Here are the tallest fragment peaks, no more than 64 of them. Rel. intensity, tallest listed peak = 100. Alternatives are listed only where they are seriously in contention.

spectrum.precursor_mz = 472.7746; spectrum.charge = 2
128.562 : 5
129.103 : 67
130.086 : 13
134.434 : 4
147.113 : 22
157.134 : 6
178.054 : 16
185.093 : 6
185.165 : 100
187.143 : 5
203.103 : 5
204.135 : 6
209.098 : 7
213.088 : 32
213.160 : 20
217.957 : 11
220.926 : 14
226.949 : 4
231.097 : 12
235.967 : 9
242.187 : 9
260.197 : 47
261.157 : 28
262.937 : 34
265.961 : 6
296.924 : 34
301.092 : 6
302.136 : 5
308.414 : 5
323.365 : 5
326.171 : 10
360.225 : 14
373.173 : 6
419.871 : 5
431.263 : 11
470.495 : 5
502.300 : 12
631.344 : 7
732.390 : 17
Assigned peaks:
147.113  y1
204.135  y2
261.157  y3
360.225  y4
431.263  y5
502.300  y6
631.344  y7
732.390  y8
213.160  b2
129.103  y1-H2O
130.086  y1-NH3
185.165  a2
302.136  internal-TEA
373.173  internal-TEAA
Leading candidate: VLTEAAVGGK
Certainty: 99%
Other candidates: nothing close
Elemental formula: C41H73N11O14 | Calculated monoisotopic mass: 943.5338 Da | Precursor mass error: +0.8 ppm | Matched intensity: 52% | Measured neutral mass: 943.535 Da

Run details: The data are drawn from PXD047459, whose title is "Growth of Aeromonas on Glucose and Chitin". Species listed for the study: Aeromonas bestiarum and Aeromonas rivuli. Conditions of this sample: strain: DSM 13956; material: culture supernatant (secretome); medium: M9 minimal medium with amorphous chitin 0.5 g/L. Proteolysis was carried out with trypsin. Mass spectrometer Q Exactive HF, fragmentation HCD.